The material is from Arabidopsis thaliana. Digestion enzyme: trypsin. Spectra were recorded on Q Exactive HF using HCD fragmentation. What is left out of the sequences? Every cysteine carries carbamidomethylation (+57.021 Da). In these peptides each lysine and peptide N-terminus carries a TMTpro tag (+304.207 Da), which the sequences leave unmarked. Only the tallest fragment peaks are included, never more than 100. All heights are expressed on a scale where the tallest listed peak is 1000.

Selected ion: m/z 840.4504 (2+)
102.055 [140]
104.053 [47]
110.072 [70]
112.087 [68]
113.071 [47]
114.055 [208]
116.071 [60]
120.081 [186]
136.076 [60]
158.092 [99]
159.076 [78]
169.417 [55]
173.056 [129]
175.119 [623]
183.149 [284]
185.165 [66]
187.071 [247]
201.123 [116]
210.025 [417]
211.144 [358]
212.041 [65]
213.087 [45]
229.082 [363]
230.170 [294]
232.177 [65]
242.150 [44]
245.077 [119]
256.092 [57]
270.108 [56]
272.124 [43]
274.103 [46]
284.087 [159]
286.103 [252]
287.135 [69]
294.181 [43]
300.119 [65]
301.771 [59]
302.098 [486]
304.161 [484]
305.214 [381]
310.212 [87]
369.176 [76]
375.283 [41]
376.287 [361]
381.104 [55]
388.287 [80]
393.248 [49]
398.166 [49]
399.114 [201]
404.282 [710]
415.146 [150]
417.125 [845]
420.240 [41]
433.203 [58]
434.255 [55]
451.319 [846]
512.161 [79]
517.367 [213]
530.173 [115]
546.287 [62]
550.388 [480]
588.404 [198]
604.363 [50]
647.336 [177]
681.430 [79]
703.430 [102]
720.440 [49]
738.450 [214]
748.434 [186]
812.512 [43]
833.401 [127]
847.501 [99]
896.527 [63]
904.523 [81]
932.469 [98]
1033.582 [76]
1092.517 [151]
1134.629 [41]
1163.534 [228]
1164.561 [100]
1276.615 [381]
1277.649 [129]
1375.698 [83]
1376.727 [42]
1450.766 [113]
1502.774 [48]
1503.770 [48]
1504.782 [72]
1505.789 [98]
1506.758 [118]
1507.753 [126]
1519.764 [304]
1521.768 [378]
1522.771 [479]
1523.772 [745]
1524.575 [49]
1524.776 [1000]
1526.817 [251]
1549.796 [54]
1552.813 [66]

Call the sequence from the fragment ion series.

The precursor sits at m/z 840.4504 with charge 2+, so the neutral mass is 1678.886 Da.

Take water plus a proton (19.018) as the start and read the y series from the C-terminus:
y1 175.119: +156.101 = R
y2 304.161: +129.042 = E
y3 433.203: +129.042 = E
y4 546.287: +113.084 = L/I
y5 647.336: +101.049 = T
y 833.401: +186.065 = possibly W, or A + D, or E + G (order not shown)
y 932.469: +99.068 = V
y 1163.534: +231.065 = possibly A + C(+57.02) (order not shown)
y 1276.615: +113.081 = L/I
MH+ exceeds the last y ion by 403.28, corresponding to V with the terminal +304.21

b-ion ladder, read starting at the N-terminus, from a single proton (1.007):
b1 404.282: +403.275 = V with the terminal +304.21
b2 517.367: +113.085 = L/I
b3 588.404: +71.037 = A
b4 748.434: +160.030 = C(+57.02)
b5 847.501: +99.067 = V
b6 904.523: +57.022 = G
b 1376.727: +472.204 = residues not identified by this step
b 1505.789: +129.062 = E
Mass difference, last b ion to MH+ minus H2O: 156.09 = R

Given the precursor mass, the b ion at 904.523 and the y ion at 647.336 break bonds that are 129.04 apart: E

With a calculated mass of 1678.888 Da, VIACVGETLEER is the matched peptide. The ladders do not distinguish L from I.

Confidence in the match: near certain
Labelled peaks: 102.055 (E immonium) | 112.087 (R-NH3 immonium) | 158.092 (y1-NH3) | 175.119 (y1) | 287.135 (y2-NH3) | 304.161 (y2) | 305.214 (tag ion) | 376.287 (a1) | 404.282 (b1) | 433.203 (y3) | 517.367 (b2) | 546.287 (y4) | 588.404 (b3) | 647.336 (y5) | 720.440 (a4) | 748.434 (b4) | 833.401 (y7) | 847.501 (b5) | 904.523 (b6) | 932.469 (y8) | 1163.534 (y10) | 1276.615 (y11) | 1376.727 (b10) | 1505.789 (b11)